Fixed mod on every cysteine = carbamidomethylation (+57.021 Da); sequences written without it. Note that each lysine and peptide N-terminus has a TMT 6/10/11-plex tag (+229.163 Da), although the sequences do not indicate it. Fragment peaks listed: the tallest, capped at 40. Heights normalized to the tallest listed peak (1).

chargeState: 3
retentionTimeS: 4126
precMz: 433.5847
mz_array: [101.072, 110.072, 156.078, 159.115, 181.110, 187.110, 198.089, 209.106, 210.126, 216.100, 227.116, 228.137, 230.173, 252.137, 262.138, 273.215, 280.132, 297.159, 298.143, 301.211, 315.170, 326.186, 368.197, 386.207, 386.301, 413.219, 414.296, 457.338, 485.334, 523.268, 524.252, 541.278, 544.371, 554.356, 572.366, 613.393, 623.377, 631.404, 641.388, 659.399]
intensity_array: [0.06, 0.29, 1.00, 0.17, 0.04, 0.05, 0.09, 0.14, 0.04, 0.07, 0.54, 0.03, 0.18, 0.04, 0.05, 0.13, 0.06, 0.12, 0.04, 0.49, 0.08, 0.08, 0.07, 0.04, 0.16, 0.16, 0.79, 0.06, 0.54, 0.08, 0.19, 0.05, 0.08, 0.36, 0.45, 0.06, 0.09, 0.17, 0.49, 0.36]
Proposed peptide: AIASSVQSVAH
P(correct): 99%
Lower-ranked matches: none in contention
Chemical formula: C53[13C]4H96N15[15N]O18 | Backbone bonds with an ion: 10 of 10 | Cleavage: one end was not made by the enzyme
Fragment matches: 156.078 -> y1 +H, 227.116 -> y2 +A, 326.186 -> y3 +V, 413.219 -> y4 +S, 541.278 -> y5 +Q, 301.211 -> b1 +A, 414.296 -> b2 +I, 485.334 -> b3 +A, 572.366 -> b4 +S, 659.399 -> b5 +S, 209.106 -> y2-H2O, 523.268 -> y5-H2O, 524.252 -> y5-NH3, 262.138 -> y5-H2O²⁺, 554.356 -> b4-H2O, 641.388 -> b5-H2O, 273.215 -> a1, 386.301 -> a2, 457.338 -> a3, 544.371 -> a4, 631.404 -> a5, 159.115 -> int SV-CO, 187.110 -> int SV, 198.089 -> int QS-H2O, 216.100 -> int QS, 228.137 -> int VQ, 297.159 -> int SVQ-H2O, 315.170 -> int SVQ, 386.207 -> int QSVA, 101.072 -> Imm-Q, 110.072 -> Imm-H, 230.173 -> cleaved tag

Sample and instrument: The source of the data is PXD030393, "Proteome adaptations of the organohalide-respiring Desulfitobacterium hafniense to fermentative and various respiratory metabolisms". The material is from Desulfitobacterium hafniense DCB-2. Sample conditions: strain: DCB-2; material: cells; extract: OFF-Gel peptide fraction; fraction: 10. The digestion used trypsin. Spectra were acquired by HCD fragmentation; the instrument was Orbitrap Fusion Lumos.